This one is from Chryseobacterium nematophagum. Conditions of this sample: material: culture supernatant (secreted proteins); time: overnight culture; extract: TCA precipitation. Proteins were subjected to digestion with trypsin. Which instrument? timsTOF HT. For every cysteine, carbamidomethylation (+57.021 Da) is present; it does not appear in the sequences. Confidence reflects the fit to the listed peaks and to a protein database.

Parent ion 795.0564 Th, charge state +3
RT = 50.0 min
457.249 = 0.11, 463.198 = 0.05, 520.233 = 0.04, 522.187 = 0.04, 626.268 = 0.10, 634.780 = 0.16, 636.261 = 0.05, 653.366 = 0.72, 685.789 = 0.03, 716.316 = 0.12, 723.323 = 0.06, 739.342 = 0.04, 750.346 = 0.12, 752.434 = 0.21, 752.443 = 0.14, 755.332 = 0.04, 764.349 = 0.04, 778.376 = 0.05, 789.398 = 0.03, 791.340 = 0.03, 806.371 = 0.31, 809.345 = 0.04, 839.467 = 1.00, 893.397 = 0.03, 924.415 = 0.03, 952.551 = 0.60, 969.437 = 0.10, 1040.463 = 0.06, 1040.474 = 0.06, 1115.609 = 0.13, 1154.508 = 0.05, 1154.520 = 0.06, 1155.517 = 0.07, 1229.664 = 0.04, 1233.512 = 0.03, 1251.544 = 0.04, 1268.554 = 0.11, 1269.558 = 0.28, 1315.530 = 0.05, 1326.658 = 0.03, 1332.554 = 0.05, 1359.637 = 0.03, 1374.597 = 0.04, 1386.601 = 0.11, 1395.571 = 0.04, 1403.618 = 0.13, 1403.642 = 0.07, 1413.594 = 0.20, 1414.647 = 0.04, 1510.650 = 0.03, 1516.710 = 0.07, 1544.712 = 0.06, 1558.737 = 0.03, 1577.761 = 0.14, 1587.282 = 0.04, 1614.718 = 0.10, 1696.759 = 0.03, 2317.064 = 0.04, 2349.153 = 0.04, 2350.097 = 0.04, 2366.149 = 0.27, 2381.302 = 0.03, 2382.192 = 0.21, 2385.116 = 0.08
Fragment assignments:
ion	m/z
y(3)	457.25
y(5)	653.37
y(6)	752.43
y(7)	839.47
y(8)	952.55
y(9)	1115.61
y(10)	1229.66
y(13)^2	789.40
b(6)	636.26
b(8)	806.37
b(9)	969.44
b(10)	1040.46
b(11)	1154.51
b(12)	1268.55
b(12)^2	634.78
b(13)^2	716.32
b(14)	1544.71
y(11)-NH3	1326.66
b(12)-NH3	1251.54
b(12)-NH3^2	626.27
b(13)-H2O	1413.59
b(14)-NH3^2	764.35
b(15)-NH3	1614.72
a(8)	778.38
a(14)	1516.71
b(11) M+1	1155.52
Ranked matches: {"GKDGYDAVYANNYLSVPVYFK": 0.99}
PTMs: none | Molecular formula: C112H159N25O33 | Explained intensity: 63% | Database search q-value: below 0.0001 | Observed mass: 2382.147 Da | Stretches of unproven order: G1-D6, A7-V8, P17-V18, Y19-K21